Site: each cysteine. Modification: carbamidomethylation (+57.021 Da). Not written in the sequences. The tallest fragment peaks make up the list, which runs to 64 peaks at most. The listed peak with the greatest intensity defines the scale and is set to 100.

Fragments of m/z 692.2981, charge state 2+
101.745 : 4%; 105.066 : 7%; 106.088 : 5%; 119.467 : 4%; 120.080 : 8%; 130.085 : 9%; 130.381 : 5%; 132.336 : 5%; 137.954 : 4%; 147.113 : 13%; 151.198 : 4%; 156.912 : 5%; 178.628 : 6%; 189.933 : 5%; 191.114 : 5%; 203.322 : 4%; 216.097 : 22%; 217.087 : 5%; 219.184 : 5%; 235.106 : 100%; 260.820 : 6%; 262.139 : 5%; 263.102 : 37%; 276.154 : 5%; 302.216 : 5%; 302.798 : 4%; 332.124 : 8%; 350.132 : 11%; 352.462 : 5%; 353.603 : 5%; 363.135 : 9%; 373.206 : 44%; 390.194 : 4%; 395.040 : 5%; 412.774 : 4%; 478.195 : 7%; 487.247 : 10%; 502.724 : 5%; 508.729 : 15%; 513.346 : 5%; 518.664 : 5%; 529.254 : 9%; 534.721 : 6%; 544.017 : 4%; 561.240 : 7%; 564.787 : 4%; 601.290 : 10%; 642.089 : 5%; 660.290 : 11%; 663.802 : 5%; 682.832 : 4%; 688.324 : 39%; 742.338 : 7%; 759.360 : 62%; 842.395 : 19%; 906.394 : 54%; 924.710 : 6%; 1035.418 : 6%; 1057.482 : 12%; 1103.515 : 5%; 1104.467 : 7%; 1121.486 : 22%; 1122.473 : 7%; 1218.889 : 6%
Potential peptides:
* DFSQM(+15.99)ASNNPEK: 0.99
Modifications: oxidation on M5 | Precursor mass error: +3.2 ppm | Intensity explained: 72% | Cleavages seen: 10 of 11 | Organism: Homo sapiens | Measured neutral mass: 1382.582 Da | Order not fixed by the main ion series: D1-F2
Identified fragments: 120.080 imm F | 130.085 y1-NH3 | 147.113 y1 | 216.097 SQ internal | 235.106 a2 | 263.102 b2 | 276.154 y2 | 332.124 b3-H2O | 350.132 b3 | 373.206 y3 | 478.195 b4 | 487.247 y4 | 508.729 y9-H2O^2 | 561.240 y10^2 | 601.290 y5 | 660.290 parent-CH4SO^2 | 688.324 y6 | 742.338 y7-NH3 | 759.360 y7 | 842.395 y8-CH4SO | 906.394 y8 | 1057.482 y10-CH4SO | 1104.467 y10-NH3 | 1121.486 y10

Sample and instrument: The material is from Homo sapiens. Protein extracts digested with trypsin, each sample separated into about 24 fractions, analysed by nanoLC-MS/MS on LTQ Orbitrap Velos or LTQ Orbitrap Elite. Proteins were cut into peptides with trypsin. The spectra were recorded with HCD fragmentation.